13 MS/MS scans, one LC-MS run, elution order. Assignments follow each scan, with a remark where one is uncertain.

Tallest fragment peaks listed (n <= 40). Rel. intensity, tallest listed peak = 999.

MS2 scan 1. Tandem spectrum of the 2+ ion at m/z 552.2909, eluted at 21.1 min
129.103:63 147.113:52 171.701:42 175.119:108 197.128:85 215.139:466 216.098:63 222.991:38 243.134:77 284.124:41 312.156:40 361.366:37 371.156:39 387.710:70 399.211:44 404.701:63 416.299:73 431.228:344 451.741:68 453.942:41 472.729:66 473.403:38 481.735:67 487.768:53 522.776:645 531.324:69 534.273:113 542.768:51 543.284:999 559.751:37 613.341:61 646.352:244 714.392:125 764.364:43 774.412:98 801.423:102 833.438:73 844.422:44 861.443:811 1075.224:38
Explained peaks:
m/z 175.12: y1
m/z 416.30: y3
m/z 531.32: y4
m/z 646.35: y5
m/z 774.41: y6
m/z 387.71: y6++
m/z 861.44: y7
m/z 431.23: y7++
m/z 487.77: y8++
m/z 243.13: b2
m/z 844.42: y7-NH3
m/z 312.16: b3-H2O
m/z 215.14: a2
m/z 543.28: prec-H2O++
m/z 216.10: internal SQ
Putative IDs:
#1 EISQDDLKR, 0.95
Chemical formula: C45H78N14O18; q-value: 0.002; Order not fixed by the main ion series: L7-K8

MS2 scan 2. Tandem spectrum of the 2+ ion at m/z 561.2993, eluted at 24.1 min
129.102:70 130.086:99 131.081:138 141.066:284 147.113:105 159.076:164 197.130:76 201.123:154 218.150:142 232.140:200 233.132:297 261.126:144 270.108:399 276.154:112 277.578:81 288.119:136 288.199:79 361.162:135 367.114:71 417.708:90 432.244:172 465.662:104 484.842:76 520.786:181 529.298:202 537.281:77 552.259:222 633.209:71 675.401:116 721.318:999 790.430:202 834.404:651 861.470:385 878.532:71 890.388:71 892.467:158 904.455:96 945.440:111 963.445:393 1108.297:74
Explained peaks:
m/z 147.11: y1
m/z 218.15: y2
m/z 675.40: y6
m/z 790.43: y7
m/z 861.47: y8
m/z 261.13: b2
m/z 129.10: y1-H2O
m/z 130.09: y1-NH3
m/z 201.12: y2-NH3
m/z 197.13: b2-CH4SO
m/z 233.13: a2
m/z 529.30: prec-CH4SO++
Putative IDs:
#1 M(ox)LADSKLEAK, 0.80
Likely also present: GTEIC(cam)EGVEK (2+, m/z 561.26): b2 159.08, y2 276.15, b3 288.12, y4 432.24, y6 721.32, y7 834.40, y8 963.45

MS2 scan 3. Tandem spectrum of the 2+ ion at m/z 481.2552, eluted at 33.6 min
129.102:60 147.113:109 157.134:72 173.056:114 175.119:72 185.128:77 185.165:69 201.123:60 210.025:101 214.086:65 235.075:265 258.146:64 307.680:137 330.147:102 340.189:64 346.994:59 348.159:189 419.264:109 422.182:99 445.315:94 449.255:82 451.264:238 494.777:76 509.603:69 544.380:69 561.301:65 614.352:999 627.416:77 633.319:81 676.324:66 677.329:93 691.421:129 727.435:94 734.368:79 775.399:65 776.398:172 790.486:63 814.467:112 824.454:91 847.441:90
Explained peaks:
m/z 147.11: y1
m/z 614.35: y5
m/z 307.68: y5++
m/z 727.44: y6
m/z 814.47: y7
m/z 235.08: b2
m/z 348.16: b3
m/z 129.10: y1-H2O
m/z 258.15: y2-NH3
m/z 330.15: b3-H2O
m/z 449.26: prec-CH4SO++
m/z 201.12: internal SI
m/z 340.19: internal IPE
Putative IDs:
#1 M(ox)SIPEIQK, 0.75

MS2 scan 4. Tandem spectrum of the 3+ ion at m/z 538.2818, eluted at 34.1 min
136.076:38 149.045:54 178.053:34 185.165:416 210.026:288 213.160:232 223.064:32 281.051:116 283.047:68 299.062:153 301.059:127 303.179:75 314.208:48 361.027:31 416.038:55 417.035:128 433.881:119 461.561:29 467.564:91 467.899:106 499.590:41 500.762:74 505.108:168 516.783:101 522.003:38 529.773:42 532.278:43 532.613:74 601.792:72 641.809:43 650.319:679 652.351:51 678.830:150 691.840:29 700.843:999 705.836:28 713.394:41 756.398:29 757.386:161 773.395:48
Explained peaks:
m/z 500.76: y8++
m/z 601.79: y10++
m/z 650.32: y11++
m/z 433.88: y11+++
m/z 700.84: y12++
m/z 467.56: y12+++
m/z 757.39: y13++
m/z 213.16: b2
m/z 314.21: b3
m/z 641.81: y11-NH3++
m/z 691.84: y12-H2O++
m/z 185.17: a2
m/z 532.28: prec-H2O+++
m/z 467.90: y12+++ M+1
m/z 532.61: prec-H2O+++ M+1
Putative IDs:
#1 VITPSDEEISRNPR, 0.90
Chemical formula: C67H113N21O25; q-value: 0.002; Order not fixed by the main ion series: S5-D6, E7-R14

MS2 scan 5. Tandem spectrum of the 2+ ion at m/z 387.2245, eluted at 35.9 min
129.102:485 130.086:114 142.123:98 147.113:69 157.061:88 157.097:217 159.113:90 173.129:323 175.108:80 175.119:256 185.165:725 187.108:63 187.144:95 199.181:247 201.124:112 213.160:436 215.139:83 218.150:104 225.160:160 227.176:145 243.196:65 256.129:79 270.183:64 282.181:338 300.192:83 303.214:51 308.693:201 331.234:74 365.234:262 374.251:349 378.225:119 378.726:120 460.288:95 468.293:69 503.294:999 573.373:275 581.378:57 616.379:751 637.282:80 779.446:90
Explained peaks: none made
Putative IDs: unidentified

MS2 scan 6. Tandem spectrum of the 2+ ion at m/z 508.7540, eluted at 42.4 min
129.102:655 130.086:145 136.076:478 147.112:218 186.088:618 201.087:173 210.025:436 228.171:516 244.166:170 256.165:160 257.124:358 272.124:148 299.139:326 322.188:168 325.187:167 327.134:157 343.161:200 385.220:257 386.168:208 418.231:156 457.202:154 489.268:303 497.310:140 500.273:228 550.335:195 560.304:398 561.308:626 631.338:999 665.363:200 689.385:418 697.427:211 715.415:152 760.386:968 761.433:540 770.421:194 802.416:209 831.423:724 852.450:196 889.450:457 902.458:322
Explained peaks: none made
Putative IDs: not identified

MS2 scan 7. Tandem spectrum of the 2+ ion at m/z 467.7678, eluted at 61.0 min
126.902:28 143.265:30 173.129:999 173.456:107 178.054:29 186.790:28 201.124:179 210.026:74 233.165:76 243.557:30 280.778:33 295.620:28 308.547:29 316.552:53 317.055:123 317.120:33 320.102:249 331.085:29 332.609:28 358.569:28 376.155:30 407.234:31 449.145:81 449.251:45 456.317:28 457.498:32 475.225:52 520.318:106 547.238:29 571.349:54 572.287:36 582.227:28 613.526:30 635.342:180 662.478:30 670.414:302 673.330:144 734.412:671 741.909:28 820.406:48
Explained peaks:
m/z 407.23: y3
m/z 520.32: y4
m/z 635.34: y5
m/z 734.41: y6
m/z 201.12: b2
m/z 456.32: y4-CH4SO
m/z 571.35: y5-CH4SO
m/z 670.41: y6-CH4SO
m/z 173.13: a2
m/z 376.16: internal DLM(ox)
m/z 475.23: internal VDLM(ox)
Putative IDs:
#1 SIVDLM(ox)LK, 0.80

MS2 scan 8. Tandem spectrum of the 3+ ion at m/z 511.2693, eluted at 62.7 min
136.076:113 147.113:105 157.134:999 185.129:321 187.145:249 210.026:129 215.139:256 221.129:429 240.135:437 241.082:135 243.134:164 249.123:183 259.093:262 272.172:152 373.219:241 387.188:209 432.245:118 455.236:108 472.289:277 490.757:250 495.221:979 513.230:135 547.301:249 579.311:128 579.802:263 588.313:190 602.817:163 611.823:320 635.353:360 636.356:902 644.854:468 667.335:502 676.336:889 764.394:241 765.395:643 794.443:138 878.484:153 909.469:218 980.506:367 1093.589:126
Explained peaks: none made
Putative IDs: unidentified

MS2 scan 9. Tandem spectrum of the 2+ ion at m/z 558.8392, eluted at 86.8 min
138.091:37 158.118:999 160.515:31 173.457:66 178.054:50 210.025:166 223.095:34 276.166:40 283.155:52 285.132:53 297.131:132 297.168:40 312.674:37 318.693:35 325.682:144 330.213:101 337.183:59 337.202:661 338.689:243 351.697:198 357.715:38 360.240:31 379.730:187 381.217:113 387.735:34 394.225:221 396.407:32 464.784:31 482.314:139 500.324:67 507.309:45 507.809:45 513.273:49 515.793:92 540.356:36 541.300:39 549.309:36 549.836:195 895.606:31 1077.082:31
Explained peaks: none made
Putative IDs: none found

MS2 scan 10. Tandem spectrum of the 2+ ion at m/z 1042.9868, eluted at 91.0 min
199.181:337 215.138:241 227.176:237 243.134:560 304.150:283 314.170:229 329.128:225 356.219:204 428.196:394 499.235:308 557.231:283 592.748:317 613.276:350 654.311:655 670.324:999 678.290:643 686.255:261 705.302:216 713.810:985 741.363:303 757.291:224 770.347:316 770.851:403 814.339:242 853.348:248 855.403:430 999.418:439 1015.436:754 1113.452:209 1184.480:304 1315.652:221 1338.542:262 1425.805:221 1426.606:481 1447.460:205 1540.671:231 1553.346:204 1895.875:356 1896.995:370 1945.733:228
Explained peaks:
m/z 304.15: y3
m/z 243.13: b2
m/z 670.32: b6
m/z 741.36: b7
m/z 855.40: b8
m/z 1015.44: b9
m/z 1426.61: b13
m/z 1338.54: b12-NH3
m/z 215.14: a2
m/z 314.17: internal EAL
m/z 329.13: internal PAC(cam)
m/z 356.22: internal LEL
m/z 428.20: internal PAC(cam)V
m/z 499.24: internal PAC(cam)VA
m/z 613.28: internal PAC(cam)VAN
m/z 654.31: internal PNEALE
Putative IDs:
#1 EIPAC(cam)VANC(cam)PNEALELIDG, 0.90
Chemical formula: C87H141N23O32S2; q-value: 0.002; Order not fixed by the main ion series: E1-I2, P3-V6, P10-A13, L14-L16, I17-G19

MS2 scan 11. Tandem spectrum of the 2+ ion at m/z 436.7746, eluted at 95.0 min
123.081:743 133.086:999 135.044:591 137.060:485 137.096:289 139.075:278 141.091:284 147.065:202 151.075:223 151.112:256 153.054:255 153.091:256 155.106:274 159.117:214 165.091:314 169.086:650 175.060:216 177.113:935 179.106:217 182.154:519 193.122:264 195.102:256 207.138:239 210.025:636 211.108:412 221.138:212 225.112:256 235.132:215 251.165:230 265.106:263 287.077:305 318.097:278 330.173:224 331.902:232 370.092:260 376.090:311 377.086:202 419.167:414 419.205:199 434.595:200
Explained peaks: none made
Putative IDs: no peptide assigned

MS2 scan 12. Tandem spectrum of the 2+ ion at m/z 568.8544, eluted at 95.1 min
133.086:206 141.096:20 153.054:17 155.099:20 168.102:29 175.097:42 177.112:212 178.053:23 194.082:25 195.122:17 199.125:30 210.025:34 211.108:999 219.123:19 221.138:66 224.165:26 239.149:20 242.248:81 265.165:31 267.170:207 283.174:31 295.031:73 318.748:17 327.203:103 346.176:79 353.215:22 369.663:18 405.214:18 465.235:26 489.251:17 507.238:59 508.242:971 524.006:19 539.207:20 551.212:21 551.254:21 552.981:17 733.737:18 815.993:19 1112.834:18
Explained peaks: none made
Putative IDs: not identified

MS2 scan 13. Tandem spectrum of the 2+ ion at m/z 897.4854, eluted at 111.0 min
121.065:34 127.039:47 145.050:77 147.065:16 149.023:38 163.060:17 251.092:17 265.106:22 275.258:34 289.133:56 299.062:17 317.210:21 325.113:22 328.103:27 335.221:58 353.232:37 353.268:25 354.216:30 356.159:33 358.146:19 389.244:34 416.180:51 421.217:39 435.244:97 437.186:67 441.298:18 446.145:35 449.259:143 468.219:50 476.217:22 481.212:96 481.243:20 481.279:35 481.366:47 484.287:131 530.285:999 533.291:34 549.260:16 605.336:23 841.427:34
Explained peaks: none made
Putative IDs: unknown

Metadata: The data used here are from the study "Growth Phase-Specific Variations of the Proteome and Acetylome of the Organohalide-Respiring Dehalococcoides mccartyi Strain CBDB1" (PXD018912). organism=Dehalococcoides mccartyi CBDB1. The study examines how the proteome and the lysine acetylome of the organohalide-respiring bacterium Dehalococcoides mccartyi strain CBDB1 change across growth phases when it grows on 1,2,3-trichlorobenzene. Triplicate cultures were harvested in exponential and stationary phase. A second experiment also covered the inoculum and a control culture without electron acceptor, alongside transcript quantification of reductive dehalogenase genes. Sample details: strain: CBDB1; material: cells; medium: carbonate-buffered synthetic medium with acetate, hydrogen and 1,2,3-trichlorobenzene. The proteins had been digested by trypsin.